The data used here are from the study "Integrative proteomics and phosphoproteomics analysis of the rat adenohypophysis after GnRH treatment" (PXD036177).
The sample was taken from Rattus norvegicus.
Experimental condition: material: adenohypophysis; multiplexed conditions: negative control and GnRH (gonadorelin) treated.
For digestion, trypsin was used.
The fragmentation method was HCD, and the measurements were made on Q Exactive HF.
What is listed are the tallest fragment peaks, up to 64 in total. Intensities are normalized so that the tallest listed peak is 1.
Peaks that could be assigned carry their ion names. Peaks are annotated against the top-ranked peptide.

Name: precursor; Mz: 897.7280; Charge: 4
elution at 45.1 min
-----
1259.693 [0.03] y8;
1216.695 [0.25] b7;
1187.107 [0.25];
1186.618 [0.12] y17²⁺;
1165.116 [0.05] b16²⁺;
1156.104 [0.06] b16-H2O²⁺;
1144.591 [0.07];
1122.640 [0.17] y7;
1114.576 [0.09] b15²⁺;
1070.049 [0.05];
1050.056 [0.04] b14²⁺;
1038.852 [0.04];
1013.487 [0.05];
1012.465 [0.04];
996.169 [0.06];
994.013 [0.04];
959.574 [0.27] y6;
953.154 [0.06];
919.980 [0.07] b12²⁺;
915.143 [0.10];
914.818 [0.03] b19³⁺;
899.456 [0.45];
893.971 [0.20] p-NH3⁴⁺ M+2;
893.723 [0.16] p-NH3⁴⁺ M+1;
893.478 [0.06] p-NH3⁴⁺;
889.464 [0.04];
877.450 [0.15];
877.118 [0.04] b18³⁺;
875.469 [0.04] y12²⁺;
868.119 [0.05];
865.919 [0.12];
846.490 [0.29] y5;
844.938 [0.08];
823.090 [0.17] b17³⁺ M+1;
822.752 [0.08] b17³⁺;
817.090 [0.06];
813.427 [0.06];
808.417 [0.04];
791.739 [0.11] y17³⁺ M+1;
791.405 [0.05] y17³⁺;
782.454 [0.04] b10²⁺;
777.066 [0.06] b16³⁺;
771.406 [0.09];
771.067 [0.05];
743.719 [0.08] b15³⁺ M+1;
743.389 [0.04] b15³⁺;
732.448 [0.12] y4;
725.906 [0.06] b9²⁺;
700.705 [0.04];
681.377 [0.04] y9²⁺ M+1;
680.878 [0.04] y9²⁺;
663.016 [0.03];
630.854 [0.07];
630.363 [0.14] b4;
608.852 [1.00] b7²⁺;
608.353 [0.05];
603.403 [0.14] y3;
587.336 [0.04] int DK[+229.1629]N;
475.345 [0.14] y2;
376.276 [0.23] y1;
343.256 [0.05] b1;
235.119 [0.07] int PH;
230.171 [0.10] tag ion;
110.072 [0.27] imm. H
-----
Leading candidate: [+229.1629]-LATDK[+229.1629]NDPHLC[+57.0215]DFIETHYLNEQVK[+229.1629]
Reliability: 99%
Modifications: a TMT 6/10/11-plex tag on the N-terminus, a TMT 6/10/11-plex tag on K5, carbamidomethylation on C11 and a TMT 6/10/11-plex tag on K24
Matched intensity: 70%
Order taken from the database: A2-D4, K5-D7, P8-H9, C11-D12, F13-I14